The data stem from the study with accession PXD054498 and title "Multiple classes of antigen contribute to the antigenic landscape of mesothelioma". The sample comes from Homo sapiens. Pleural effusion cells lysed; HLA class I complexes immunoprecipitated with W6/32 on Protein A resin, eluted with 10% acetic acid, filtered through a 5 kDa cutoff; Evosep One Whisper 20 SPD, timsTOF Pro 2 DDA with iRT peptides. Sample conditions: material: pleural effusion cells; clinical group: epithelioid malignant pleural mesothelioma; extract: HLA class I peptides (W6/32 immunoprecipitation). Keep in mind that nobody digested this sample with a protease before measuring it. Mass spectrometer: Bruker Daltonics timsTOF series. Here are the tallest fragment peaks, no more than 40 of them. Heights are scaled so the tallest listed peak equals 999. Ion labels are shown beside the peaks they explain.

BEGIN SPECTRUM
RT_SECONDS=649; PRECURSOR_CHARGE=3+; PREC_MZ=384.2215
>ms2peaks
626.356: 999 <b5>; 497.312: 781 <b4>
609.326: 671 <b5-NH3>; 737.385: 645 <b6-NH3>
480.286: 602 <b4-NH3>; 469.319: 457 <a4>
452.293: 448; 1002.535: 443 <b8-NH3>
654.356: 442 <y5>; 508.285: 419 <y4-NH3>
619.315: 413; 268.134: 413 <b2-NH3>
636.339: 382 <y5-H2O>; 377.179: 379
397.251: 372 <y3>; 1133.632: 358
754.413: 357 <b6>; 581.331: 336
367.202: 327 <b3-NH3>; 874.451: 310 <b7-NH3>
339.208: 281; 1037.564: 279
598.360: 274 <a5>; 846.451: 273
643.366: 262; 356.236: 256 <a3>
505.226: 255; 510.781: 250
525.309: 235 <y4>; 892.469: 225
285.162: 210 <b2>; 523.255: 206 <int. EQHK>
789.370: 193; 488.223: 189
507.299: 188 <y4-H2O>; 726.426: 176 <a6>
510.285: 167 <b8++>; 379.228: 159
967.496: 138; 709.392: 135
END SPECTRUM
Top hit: QRVLEQHKL - 0.90
Mods: none
Chemical formula: C50H87N17O14
Calculated monoisotopic mass: 1149.6618 Da
Intensity explained: 67%
Bonds covered: 5 of 8
Neutral mass: 1149.643 Da
Order taken from the database: Q1-R2, V3-L4, H7-K8